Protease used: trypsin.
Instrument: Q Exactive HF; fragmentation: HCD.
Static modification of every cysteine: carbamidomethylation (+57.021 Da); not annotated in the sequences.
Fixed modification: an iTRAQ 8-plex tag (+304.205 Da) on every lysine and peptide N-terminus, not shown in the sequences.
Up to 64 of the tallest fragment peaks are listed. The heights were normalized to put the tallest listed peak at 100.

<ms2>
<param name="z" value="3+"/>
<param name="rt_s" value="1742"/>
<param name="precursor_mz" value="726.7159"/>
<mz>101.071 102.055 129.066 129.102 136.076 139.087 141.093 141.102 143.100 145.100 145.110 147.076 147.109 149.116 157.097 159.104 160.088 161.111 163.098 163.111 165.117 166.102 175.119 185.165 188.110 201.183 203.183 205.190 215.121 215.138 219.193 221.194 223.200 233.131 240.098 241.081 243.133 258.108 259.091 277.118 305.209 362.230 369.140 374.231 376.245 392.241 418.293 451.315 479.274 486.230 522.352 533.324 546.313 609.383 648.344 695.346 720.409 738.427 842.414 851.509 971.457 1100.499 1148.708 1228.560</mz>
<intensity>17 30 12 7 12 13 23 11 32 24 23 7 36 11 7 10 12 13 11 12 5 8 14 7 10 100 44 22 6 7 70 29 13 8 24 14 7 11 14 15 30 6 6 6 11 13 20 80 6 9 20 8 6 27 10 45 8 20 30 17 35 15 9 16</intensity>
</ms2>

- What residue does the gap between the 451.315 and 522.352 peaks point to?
  A gap of 71.037 fits alanine (A), residue mass 71.037.

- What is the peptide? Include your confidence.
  {"SSSEFEEQVIESAK": "99%"}

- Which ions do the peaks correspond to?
  101.071 [imm. Q]; 102.055 [imm. E]; 305.209 [intact tag]; 392.241 [b1]; 451.315 [y1]; 479.274 [b2]; 522.352 [y2]; 609.383 [y3]; 695.346 [b4]; 720.409 [y4-18]; 738.427 [y4]; 842.414 [b5]; 851.509 [y5]; 971.457 [b6]; 1100.499 [b7]; 1228.560 [b8]

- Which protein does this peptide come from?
  Glycosyl transferase family 2 (MAE_53190, B0JYA3), residues 41 to 54.